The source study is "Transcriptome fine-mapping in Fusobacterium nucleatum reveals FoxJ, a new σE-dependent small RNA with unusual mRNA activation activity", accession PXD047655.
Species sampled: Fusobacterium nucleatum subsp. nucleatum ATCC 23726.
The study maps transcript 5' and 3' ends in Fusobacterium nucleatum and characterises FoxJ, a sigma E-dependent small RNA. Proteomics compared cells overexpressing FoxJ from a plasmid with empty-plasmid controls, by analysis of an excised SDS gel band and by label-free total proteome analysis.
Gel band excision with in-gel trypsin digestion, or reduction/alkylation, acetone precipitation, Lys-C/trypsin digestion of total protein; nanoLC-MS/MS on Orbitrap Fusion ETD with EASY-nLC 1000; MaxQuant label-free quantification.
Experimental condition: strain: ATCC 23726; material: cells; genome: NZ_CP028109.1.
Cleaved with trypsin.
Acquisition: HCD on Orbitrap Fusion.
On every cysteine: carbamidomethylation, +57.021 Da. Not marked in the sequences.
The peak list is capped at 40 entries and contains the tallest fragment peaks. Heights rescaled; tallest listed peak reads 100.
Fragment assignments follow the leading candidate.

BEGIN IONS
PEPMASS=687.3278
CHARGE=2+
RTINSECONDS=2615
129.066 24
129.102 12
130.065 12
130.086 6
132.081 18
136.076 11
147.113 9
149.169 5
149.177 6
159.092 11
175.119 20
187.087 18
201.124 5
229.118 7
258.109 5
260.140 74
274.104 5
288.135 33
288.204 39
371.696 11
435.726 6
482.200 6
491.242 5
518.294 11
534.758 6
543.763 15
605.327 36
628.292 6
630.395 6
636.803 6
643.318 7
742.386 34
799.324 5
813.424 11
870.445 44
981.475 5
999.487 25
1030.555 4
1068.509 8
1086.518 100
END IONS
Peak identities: 129.066 -> internal-GA | 159.092 -> imm W | 175.119 -> y1 | 258.109 -> internal-EGA | 260.140 -> a2 | 274.104 -> internal-SEG | 288.135 -> b2 | 288.204 -> y2 | 371.696 -> y6^2 | 435.726 -> y8^2 | 491.242 -> y9-H2O^2 | 518.294 -> y4 | 534.758 -> y10-H2O^2 | 543.763 -> y10^2 | 605.327 -> y5 | 628.292 -> y11-NH3^2 | 636.803 -> y11^2 | 742.386 -> y6 | 813.424 -> y7 | 870.445 -> y8 | 981.475 -> y9-H2O | 999.487 -> y9 | 1068.509 -> y10-H2O | 1086.518 -> y10
Possible peptides:
  TWSEGAHSTEIR (99%)
PTMs: none | Calculated monoisotopic mass: 1372.6371 Da | Intensity explained: 80% | Cleavages seen: 10 of 11 | Protein match: 3-oxoacyl-(Acyl carrier protein) synthase III (fabH2, D5RCS7) | Organism: Fusobacterium nucleatum